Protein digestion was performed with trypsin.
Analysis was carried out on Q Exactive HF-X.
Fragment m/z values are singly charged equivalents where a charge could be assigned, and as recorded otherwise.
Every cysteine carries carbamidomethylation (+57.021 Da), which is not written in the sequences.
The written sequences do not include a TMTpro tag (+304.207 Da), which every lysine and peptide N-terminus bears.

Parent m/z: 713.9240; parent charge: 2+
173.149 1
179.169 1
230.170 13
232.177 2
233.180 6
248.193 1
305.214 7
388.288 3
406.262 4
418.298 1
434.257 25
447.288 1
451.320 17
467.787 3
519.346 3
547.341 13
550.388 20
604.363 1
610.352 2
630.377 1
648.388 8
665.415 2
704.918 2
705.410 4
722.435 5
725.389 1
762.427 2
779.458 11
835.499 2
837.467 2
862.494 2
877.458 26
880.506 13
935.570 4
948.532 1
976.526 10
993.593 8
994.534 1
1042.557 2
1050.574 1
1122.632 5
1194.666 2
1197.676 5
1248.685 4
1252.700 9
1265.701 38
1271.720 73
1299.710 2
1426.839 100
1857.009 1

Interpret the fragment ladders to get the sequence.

A neutral mass of 1425.833 Da follows from the precursor at m/z 713.9240 with charge 2+.

The y ions, taken from the C-terminus, build up from water plus a proton (19.018):
y1 451.320: +432.302 = K(+304.21)
y2 550.388: +99.068 = V
y3 665.415: +115.027 = D
y4 722.435: +57.020 = G
y5 779.458: +57.023 = G
y6 880.506: +101.048 = T
y7 993.593: +113.087 = L/I
Subtracting the last y ion from MH+: 433.25 = E with the terminal +304.21

Reading the b ions from the N-terminus, with a proton (1.007) as the start:
b1 434.257: +433.250 = E with the terminal +304.21
b2 547.341: +113.084 = L/I
b3 648.388: +101.047 = T
b4 705.410: +57.022 = G
b5 762.427: +57.017 = G
b6 877.458: +115.031 = D
b7 976.526: +99.068 = V
From the last b ion to the whole peptide (MH+ - H2O): 432.30 = K(+304.21)

Match: EITGGDVK, calculated mass 1425.832 Da. The ladders do not distinguish L from I.

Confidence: firm, 99%
Fragment annotation:
- y1, 451.320
- y2, 550.388
- y3, 665.415
- y4, 722.435
- y5, 779.458
- y6, 880.506
- y7, 993.593
- b1, 434.257
- b2, 547.341
- b3, 648.388
- b4, 705.410
- b5, 762.427
- b6, 877.458
- b7, 976.526
- y6-H2O, 862.494
- b3-H2O, 630.377
- a1, 406.262
- a2, 519.346
- a7, 948.532
- parent-H2O²⁺, 704.918
- parent, 1426.839
- whole tag, 305.214